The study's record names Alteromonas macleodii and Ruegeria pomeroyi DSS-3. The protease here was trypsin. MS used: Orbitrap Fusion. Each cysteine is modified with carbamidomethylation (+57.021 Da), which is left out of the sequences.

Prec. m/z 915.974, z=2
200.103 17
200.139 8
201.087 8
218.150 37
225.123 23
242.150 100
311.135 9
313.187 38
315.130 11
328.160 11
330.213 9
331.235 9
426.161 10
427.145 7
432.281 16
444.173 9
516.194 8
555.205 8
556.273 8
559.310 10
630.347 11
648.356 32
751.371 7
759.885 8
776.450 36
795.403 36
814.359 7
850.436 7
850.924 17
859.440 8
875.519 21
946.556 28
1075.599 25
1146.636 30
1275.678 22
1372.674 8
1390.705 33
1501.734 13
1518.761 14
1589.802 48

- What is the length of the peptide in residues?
  The peptide is 17 residues long.

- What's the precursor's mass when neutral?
  With 1.00728 as the proton mass, (m/z − 1.00728) × 2 = 1829.933 Da.

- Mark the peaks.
  218.150 → y2 +AK
331.235 → y3 +I
432.281 → y4 +T
648.356 → y6 +SE
776.450 → y7 +K
875.519 → y8 +V
946.556 → y9 +A
1075.599 → y10 +E
1146.636 → y11 +A
1275.678 → y12 +E
1390.705 → y13 +D
1518.761 → y14 +Q
759.885 → y14^2
1589.802 → y15 +A
795.403 → y15^2
859.440 → y16^2 +Q
242.150 → b2 +IQ
313.187 → b3 +A
556.273 → b5 +QD
200.139 → y2-H2O
630.347 → y6-H2O
1501.734 → y14-NH3
751.371 → y14-NH3^2
850.924 → y16-NH3^2
225.123 → b2-NH3
200.103 → internal QA
201.087 → internal EA
315.130 → internal AQD
328.160 → internal QAQ
444.173 → internal AQDE

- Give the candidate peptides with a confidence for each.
  IQAQDEAEAVKSETIAK (near certain)

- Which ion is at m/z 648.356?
  For m/z 648.356, the assignment is y6: the last 6 residues (SETIAK), charge 1+.